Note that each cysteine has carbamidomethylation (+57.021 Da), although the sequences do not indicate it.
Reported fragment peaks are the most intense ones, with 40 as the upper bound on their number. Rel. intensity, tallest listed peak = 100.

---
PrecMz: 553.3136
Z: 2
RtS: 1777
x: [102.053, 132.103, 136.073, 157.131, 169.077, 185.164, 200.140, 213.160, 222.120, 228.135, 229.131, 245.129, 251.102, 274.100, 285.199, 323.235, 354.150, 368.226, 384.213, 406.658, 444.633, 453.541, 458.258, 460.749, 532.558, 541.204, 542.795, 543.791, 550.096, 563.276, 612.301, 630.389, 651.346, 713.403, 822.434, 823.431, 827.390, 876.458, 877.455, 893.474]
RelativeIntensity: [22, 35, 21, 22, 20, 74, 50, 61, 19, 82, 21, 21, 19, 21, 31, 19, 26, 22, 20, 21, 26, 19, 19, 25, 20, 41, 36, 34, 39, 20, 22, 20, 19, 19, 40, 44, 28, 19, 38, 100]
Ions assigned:
| m/z | ion |
|---|---|
| 822.43 | y8 |
| 893.47 | y9 +A |
| 213.16 | b2 +VL |
| 876.46 | y9-17 |
| 185.16 | a2 |
Rank 1: VLASDAAAFLK [uncertain]
Precursor neutral mass: 1104.613 Da

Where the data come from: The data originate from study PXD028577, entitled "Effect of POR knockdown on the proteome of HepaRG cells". Species of origin: Homo sapiens. The sample was digested using trypsin. Instrument used: 6550 iFunnel Q-TOF LC/MS.